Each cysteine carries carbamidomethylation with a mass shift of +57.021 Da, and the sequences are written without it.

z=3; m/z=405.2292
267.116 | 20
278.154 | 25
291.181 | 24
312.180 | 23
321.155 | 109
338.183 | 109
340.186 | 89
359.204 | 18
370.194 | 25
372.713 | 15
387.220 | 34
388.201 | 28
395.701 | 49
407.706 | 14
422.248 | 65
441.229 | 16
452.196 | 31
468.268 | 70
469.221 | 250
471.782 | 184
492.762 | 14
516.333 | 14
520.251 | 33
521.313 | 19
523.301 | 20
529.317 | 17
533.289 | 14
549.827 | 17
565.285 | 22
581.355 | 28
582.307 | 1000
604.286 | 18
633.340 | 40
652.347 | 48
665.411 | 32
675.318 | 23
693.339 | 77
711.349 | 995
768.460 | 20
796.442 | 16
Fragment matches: 278.154 y2, 372.713 y6²⁺, 422.248 y7²⁺, 471.782 y8²⁺, 521.313 y9²⁺, 549.827 y10²⁺
Top hit: DGVVVRPVNMK, probability 0.90
Modifications: none
Explained intensity: 9%
Cleavages seen: 6 of 10
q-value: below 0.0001
Measured neutral mass: 1212.666 Da

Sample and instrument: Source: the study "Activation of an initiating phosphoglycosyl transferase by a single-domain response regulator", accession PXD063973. Source organism: Myxococcus xanthus DK 1622. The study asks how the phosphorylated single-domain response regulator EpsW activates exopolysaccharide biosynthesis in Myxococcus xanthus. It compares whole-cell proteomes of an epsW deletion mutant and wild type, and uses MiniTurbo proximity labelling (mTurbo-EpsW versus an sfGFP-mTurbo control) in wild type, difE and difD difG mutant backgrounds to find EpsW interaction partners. Cells grown exponentially in 1% CTT broth; whole-cell SLS lysis, trypsin digest and DIA, or biotin labelling, streptavidin pull-down and on-bead digest with DDA; nanoLC C18, Orbitrap Exploris 480, HCD. Protease used: trypsin. Fragmentation was carried out by HCD, with Orbitrap Exploris 480 as the instrument.